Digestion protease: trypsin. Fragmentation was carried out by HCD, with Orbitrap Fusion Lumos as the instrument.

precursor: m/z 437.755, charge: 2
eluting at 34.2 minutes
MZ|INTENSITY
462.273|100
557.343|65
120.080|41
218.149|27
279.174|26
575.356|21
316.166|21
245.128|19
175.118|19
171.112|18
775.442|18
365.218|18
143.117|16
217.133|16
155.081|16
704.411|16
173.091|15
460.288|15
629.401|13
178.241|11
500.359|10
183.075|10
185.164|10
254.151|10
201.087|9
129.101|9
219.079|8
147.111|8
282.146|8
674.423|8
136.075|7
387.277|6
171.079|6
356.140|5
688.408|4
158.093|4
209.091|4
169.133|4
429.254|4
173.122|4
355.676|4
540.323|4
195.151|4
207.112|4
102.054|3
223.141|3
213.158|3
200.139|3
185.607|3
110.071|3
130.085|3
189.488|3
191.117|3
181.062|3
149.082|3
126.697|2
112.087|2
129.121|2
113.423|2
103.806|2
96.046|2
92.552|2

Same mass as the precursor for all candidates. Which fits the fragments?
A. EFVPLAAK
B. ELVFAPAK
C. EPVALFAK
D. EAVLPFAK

Which one? D, EAVLPFAK.

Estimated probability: 0.99
Interpreted peaks: 462.273: y4; 120.080: immonium F; 218.149: y2; 575.356: y5; 316.166: internal-PFA; 365.218: y3; 173.091: a2; 183.075: b2-H2O; 201.087: b2; 129.101: y1-H2O; 147.111: y1; 282.146: b3-H2O; 674.423: y6; 102.054: a1; 200.139: y2-H2O; 130.085: y1-NH3